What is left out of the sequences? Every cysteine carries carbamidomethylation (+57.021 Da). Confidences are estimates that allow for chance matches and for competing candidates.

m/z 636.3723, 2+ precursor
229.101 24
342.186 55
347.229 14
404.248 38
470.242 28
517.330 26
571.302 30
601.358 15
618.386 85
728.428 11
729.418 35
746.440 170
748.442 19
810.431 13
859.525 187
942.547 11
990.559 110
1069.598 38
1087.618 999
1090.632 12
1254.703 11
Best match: ALPMIQTIGSLK, probability 99%
Mods: none | Formula: C57H102N14O16S | Monoisotopic mass: 1270.7319 Da | Observed mass: 1270.730 Da | Stretches of unproven order: A1-L2, S10-K12
Assignments:
m/z 1087.62: y(10)
m/z 859.53: y(8)
m/z 746.44: y(7)
m/z 990.56: y(9)
m/z 618.39: y(6)
m/z 342.19: internal LPM
m/z 1069.60: y(10)-H2O
m/z 404.25: y(4)
m/z 729.42: y(7)-NH3
m/z 470.24: internal PMIQ
m/z 517.33: y(5)
m/z 229.10: internal PM
m/z 601.36: y(6)-NH3
m/z 347.23: y(3)
m/z 728.43: y(7)-H2O

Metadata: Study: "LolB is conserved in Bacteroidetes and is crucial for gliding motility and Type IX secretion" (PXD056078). Organism(s): Flavobacterium johnsoniae. Protein digestion was performed with trypsin. Note that the instrument was timsTOF Pro.